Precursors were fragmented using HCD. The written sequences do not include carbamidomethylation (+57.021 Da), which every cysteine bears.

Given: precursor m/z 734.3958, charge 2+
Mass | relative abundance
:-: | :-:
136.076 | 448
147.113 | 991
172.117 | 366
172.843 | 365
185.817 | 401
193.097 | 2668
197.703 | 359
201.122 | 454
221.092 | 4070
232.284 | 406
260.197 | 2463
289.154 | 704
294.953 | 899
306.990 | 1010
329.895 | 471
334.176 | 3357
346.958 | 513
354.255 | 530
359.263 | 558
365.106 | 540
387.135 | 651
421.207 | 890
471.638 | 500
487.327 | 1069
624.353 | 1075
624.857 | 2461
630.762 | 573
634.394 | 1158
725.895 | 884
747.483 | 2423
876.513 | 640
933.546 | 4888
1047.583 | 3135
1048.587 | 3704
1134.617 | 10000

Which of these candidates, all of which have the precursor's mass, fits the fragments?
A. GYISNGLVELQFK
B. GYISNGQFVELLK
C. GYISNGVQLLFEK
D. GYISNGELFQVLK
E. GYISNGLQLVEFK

D, that is, GYISNGELFQVLK.

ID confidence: secure, 99%
Identified fragments:
y1+: 147.113
y2+: 260.197
y3+: 359.263
y4+: 487.327
y5+: 634.394
y6+: 747.483
y7+: 876.513
y8+: 933.546
y9+: 1047.583
y10+: 1134.617
y11++: 624.353
b2+: 221.092
b3+: 334.176
b4+: 421.207
a2+: 193.097
int. IS: 201.122
Y immonium: 136.076
y9+ M+1: 1048.587